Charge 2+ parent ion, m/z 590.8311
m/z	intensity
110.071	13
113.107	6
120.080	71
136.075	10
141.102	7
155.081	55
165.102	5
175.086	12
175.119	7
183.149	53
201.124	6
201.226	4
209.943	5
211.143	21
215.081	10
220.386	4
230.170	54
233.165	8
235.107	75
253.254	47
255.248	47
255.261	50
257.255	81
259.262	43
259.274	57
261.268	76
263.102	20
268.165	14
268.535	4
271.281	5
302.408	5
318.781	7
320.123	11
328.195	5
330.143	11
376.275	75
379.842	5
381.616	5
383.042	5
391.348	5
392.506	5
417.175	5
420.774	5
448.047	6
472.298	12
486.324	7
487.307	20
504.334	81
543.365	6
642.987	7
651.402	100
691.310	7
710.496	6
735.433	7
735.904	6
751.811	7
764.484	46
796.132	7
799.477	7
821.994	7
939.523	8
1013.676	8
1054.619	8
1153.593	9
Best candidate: DFGPLFQK[TMT6plex] - 99%
Molecular formula: C54[13C]4H86N11[15N]O14; Mass error: -1.2 ppm; Matched intensity: 42%; Bonds covered: 6 of 7; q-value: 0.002; Taxon: Mytilus galloprovincialis; Measured neutral mass: 1179.648 Da; Order taken from the database: D1-F2
What each peak is: y3 (651.402); y2 (504.334); a2 (235.107); y1 (376.275); imm. F (120.080); intact tag (230.170); y4 (764.484); y2-NH3 (487.307); b2 (263.102); int GPL (268.165); b3 (320.123); y2-H2O (486.324); b4 (417.175)

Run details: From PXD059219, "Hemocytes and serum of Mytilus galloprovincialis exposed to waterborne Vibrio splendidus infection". Taxonomy: Mytilus galloprovincialis. The sample: run type: fraction series; material: hemocytes; tmt mix: 5 control and 5 Vibrio splendidus infected pools; fraction: high pH fraction 5. The digestion used trypsin. Mass spectrometer used: LTQ Orbitrap Elite.